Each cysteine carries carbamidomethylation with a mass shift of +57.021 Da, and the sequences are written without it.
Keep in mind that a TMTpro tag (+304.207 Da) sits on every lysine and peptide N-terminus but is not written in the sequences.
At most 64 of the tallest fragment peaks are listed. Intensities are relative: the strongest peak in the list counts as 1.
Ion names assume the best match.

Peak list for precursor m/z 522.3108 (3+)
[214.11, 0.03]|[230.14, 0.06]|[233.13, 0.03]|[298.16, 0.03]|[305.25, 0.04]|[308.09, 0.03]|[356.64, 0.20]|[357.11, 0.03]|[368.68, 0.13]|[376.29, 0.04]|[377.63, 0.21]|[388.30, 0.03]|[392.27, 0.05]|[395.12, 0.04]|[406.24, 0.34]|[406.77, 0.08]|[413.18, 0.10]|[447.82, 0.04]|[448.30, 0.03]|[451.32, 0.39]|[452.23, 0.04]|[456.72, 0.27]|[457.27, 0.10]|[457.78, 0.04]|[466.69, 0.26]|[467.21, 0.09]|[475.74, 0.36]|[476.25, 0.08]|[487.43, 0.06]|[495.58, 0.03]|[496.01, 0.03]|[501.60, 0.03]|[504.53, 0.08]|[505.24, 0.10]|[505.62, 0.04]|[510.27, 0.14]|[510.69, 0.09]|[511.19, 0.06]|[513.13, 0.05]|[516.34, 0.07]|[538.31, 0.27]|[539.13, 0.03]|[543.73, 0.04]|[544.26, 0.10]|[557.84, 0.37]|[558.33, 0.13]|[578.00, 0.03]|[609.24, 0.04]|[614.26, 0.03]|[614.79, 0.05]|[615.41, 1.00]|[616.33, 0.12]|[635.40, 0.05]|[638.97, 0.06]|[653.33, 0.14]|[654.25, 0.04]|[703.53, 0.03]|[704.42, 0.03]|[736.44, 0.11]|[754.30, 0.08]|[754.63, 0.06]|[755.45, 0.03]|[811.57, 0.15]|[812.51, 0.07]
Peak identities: 451.32 y1 +K, 538.31 y2 +S, 653.33 y3 +D, 377.63 y4 2+ +T, 475.74 y6 2+ +PV, 376.29 b1 +A, 544.26 b3 +PA, 615.41 b4 +A, 356.64 b5 2+ +P, 811.57 b6 +V, 406.24 b6 2+, 456.72 b7 2+ +T, 557.84 b9 2+ +DS, 635.40 y3-H2O, 736.44 y4-H2O, 505.24 b8-H2O 2+, 452.23 y1 iso1, 539.13 y2 iso1, 616.33 b4 iso1, 654.25 y3 iso1, 812.51 b6 iso1
Candidates, best first:
#1 APAAPVTDSK, 0.99
Modifications: only the fixed ones | Precursor mass error: -0.8 ppm | Share of listed intensity explained: 63% | Backbone bonds with an ion: 8 of 9 | Protein match: CblZ, a non-orthologous displasment for Alpha-ribazole-5'-phosphate phosphatase (KY5_2153, A0A291Q614) | Taxon: Streptomyces formicae | Precursor neutral mass: 1563.911 Da | Residues whose order the peaks leave open: P2-A3

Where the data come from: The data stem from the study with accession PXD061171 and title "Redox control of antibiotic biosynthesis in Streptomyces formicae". Derived from Streptomyces formicae. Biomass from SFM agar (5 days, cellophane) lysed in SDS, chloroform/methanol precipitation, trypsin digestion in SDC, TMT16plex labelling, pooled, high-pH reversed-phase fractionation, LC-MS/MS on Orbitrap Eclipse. Conditions of this sample: material: whole-cell biomass; medium: SFM agar; time: 5 days growth. Protease: trypsin. Mass spectrometer Orbitrap Eclipse, fragmentation CID. MS2 resolution: low (0.5 m/z tolerance).